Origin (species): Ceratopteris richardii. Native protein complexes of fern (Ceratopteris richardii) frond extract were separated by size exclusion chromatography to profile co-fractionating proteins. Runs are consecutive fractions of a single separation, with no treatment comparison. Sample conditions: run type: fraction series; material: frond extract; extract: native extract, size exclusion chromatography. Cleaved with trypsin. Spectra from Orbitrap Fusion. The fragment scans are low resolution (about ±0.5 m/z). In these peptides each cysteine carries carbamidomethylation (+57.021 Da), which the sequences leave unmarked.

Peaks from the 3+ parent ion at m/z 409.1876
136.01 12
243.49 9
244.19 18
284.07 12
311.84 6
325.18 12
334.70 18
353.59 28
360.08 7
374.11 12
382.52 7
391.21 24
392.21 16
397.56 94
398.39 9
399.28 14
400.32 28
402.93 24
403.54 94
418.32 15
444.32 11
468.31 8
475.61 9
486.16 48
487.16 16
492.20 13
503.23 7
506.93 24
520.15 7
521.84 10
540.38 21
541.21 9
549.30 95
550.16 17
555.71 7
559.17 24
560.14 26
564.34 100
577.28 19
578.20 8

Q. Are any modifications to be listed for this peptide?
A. No modification to report.

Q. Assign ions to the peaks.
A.
y(9) 2+	549.30
parent-H2O 3+	403.54
y(4)	486.16
y(6) 2+	353.59
b(3)	391.21
b(9) 2+ or y(9)-H2O 2+	540.38
b(5)	577.28
y(4) M+1	487.16
y(7) 2+	418.32
y(3)	399.28
imm Y	136.01
y(5) 2+	325.18
y(2)	284.07
y(8) 2+	475.61
b(5) M+1	578.20
b(4)-NH3	503.23
b(4)	520.15

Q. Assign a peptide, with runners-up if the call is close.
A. KFDEGYSDHK
Reliability: 99%

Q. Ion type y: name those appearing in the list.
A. y2, y3, y4, y5, y6, y7, y8 and y9.

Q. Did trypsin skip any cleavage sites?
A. Yes: after K1 (1 in all).